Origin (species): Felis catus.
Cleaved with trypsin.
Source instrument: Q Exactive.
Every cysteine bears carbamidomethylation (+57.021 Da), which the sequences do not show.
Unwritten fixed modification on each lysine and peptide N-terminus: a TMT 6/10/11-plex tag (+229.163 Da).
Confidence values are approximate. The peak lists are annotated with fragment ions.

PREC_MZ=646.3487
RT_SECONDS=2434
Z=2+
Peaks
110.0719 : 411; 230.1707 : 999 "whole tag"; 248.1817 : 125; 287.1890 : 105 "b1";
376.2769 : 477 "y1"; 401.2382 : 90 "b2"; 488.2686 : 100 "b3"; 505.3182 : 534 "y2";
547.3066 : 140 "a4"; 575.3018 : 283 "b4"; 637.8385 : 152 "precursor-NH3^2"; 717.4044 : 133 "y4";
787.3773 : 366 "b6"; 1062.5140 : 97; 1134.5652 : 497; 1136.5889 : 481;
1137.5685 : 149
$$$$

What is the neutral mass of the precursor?
1290.683 Da. Working: subtract the proton mass 1.00728 from the m/z, then multiply by 2.

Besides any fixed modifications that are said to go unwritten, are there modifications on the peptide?
The answer is no.

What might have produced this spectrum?
GNSSPDEK
Confidence: firm

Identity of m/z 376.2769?
For m/z 376.2769, the assignment is y1: the last residue (K), charge 1+.

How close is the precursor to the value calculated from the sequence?
We calculate m/z 646.3483, so the error is +0.5 ppm.

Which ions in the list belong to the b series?
b1, b2, b3, b4 and b6.